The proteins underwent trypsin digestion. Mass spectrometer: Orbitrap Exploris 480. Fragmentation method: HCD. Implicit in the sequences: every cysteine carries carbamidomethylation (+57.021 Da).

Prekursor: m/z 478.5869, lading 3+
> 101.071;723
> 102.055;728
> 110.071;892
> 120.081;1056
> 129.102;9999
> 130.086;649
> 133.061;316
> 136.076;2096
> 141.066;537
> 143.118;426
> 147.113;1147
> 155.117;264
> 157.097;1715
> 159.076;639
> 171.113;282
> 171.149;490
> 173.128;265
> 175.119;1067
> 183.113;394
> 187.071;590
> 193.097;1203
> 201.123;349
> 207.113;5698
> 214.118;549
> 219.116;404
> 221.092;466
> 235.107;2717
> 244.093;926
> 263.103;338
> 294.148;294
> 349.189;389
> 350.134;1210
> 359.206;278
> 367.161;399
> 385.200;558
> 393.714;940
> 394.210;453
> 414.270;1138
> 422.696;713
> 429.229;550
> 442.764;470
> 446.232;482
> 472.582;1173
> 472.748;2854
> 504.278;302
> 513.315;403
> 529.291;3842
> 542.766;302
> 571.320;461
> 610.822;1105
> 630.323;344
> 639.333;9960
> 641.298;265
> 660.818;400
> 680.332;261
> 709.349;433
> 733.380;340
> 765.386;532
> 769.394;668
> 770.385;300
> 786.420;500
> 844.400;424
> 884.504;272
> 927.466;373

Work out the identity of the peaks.
- immonium Q, 101.071
- immonium E, 102.055
- a2, 129.102
- immonium Y, 136.076
- internal SA-H2O, 141.066
- b2, 157.097
- internal SA, 159.076
- internal LS-CO, 173.128
- y1, 175.119
- internal LS-H2O, 183.113
- internal GY-CO, 193.097
- internal LS, 201.123
- b3, 214.118
- internal GY, 221.092
- y6-NH3^2+, 385.200
- y6^2+, 393.714
- y7^2+, 429.229
- parent-H2O^3+, 472.582
- y8^2+, 472.748
- y9^2+, 529.291
- y10^2+, 610.822
- b12^2+, 630.323
- y11^2+, 639.333
- y6-NH3, 769.394
- y6, 786.420
- y8-NH3, 927.466

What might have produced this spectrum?
1. GVGYLSAPQETRR (prob. 99%)

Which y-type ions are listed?
y1, y6, y7, y8, y9, y10 and y11.

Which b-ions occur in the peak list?
b2, b3 and b12.